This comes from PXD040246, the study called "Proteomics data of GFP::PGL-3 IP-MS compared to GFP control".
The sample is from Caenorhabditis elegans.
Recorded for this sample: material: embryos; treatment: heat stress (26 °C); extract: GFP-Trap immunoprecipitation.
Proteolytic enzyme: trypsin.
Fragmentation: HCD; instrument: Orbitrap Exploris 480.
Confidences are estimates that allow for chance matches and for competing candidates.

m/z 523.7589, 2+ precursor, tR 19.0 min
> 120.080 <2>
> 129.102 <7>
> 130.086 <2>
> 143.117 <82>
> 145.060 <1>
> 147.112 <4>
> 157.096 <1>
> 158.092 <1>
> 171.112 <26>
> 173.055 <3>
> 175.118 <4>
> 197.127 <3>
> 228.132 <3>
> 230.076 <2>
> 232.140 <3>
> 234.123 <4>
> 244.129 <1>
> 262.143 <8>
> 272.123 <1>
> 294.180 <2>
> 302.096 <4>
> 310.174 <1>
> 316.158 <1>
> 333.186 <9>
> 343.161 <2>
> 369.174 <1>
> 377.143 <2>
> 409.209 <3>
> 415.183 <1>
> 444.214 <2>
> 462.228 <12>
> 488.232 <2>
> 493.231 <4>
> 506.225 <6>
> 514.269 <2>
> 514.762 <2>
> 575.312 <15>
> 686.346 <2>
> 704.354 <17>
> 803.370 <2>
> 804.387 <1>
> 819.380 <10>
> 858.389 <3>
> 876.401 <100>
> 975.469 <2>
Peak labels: 175.118: y(1) +R, 232.140: y(2) +G, 333.186: y(3) +T, 462.228: y(4) +E, 575.312: y(5) +L, 704.354: y(6) +E, 819.380: y(7) +D, 876.401: y(8) +G, 975.469: y(9) +V, 171.112: b(2) +AV, 228.132: b(3) +G, 343.161: b(4) +D, 158.092: y(1)-NH3, 316.158: y(3)-NH3, 444.214: y(4)-H2O, 686.346: y(6)-H2O, 858.389: y(8)-H2O, 143.117: a(2), 129.102: int(VG-CO), 145.060: int(GD-CO), 157.096: int(VG), 173.055: int(GD), 272.123: int(VGD), 302.096: int(GDE), 415.183: int(GDEL)
Likeliest peptide: AVGDELETGR - almost certain
Calculated mass: 1045.5040 Da; Intensity explained: 86%; Backbone bonds with an ion: 9 of 9; Protein match: COP9 signalosome complex subunit 5 (csn-5, P91001); Location: 303-312; Taxon: Caenorhabditis elegans; Measured neutral mass: 1045.503 Da; Order taken from the database: none